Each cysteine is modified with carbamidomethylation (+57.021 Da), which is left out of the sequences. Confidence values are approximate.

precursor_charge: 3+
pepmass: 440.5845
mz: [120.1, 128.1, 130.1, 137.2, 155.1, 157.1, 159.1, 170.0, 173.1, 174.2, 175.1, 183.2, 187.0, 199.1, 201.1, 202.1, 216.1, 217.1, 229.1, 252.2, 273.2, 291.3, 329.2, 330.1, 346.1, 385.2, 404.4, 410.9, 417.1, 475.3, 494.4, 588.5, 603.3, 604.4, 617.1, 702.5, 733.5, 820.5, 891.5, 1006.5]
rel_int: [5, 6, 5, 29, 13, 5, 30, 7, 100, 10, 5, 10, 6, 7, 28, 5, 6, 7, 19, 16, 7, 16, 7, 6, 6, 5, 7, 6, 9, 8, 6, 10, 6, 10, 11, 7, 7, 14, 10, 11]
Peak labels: y1 +K[+8.0142] at 155.1; y2 +K[+8.0142] at 291.3; y3 +I at 404.4; y4 +A at 475.3; y5 +E at 604.4; y6 +E at 733.5; y7 +S at 820.5; y7++ at 410.9; y8 +A at 891.5; y9 +D at 1006.5; y11++ +LL at 617.1; b2 +SL at 201.1; y1-H2O at 137.2; y2-H2O at 273.2; b2-H2O at 183.2; a2 at 173.1
Match: SLLDASEEAIK[+8.0142]K[+8.0142]
Assignment confidence: firm
Next best: -
Molecular formula: C44[13C]12H98N10[15N]4O21; Precursor mass error: +0.1 ppm; Matched intensity: 59%; Cleavages seen: 11 of 11; Protein match: Vinculin (VCL, P18206); Protein positions: 721-732; Precursor neutral mass: 1318.732 Da; Stretches of unproven order: none

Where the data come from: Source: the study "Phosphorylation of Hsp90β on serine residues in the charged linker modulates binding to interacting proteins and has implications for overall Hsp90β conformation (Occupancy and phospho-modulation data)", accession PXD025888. Taxonomy: Homo sapiens. Instrument used: Orbitrap Fusion. Fragment m/z values are accurate only to about 0.5.